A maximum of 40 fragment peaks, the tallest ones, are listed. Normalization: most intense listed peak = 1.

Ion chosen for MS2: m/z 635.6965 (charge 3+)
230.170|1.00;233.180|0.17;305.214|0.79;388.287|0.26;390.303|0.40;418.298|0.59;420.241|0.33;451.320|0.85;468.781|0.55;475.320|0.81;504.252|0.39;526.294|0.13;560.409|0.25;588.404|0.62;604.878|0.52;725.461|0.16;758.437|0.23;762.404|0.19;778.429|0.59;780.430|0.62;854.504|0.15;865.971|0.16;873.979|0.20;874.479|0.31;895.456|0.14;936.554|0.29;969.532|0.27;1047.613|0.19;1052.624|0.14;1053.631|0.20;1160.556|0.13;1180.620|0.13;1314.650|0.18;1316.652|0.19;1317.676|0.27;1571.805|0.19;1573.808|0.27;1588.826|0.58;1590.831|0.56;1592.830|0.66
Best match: (tmtpro)-LGIHEDSQNRK(tmtpro) (confidence 99%)
Monoisotopic mass: 1904.0725 Da; Error: -2.5 ppm; Intensity explained: 43%; Bond coverage: 7 of 10; Neutral mass: 1904.068 Da
Ion assignments: 305.214 (intact tag) | 390.303 (a1) | 418.298 (b1) | 451.320 (y1) | 468.781 (y5++) | 475.320 (b2) | 526.294 (y6++) | 560.409 (a3) | 588.404 (b3) | 725.461 (b4) | 854.504 (b5) | 936.554 (y5) | 969.532 (b6) | 1180.620 (y7) | 1317.676 (y8)

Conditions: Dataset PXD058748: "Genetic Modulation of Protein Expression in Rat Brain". Sample from Rattus norvegicus. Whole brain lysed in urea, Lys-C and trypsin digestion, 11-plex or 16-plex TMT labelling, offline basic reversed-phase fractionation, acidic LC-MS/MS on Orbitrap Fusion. Experimental condition: material: whole brain. Proteolytic enzyme: trypsin. The spectra come from Orbitrap Fusion, and fragmentation was by HCD.